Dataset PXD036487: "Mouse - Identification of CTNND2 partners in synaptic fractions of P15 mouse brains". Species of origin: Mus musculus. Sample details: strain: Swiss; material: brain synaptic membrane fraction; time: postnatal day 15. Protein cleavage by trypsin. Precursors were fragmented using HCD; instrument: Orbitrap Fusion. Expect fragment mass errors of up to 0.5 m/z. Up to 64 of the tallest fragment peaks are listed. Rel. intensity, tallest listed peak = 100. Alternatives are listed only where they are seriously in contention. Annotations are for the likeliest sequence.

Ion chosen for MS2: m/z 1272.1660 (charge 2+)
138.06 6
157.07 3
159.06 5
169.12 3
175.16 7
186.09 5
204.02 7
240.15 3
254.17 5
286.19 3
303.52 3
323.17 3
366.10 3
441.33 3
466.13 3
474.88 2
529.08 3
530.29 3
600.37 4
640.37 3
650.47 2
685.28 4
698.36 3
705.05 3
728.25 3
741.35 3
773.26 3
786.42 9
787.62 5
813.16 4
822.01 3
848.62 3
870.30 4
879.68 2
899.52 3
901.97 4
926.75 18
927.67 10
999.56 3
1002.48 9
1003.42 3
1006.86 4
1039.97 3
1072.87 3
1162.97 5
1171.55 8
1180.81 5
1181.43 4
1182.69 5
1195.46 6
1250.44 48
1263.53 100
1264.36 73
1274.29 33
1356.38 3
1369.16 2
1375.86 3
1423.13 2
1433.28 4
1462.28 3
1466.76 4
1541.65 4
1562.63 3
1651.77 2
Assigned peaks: y(1) at 175.16, y(5) at 529.08, y(6) at 600.37, y(10) at 1002.48, y(14) at 1466.76, b(2) at 254.17, b(6) at 685.28, b(7) at 786.42, b(14) at 1541.65, y(1)-H2O at 157.07, p-H2O²⁺ at 1263.53, y(10) iso1 at 1003.42
Peptide call: RPLGNFTPPPTYAETLSTAPVASR
Probability correct: 90%
Formula: C114H179N31O35; Calculated monoisotopic mass: 2542.3180 Da; Error: -0.2 ppm; Explained intensity: 31%; Bonds covered: 8 of 23; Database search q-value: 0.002; Protein: Synaptopodin (Synpo, Q8CC35); Protein positions: 541-564; Species: Mus musculus; Stretches of unproven order: R1-P2, L3-F6, T11-E14, T15-T18, P20-S23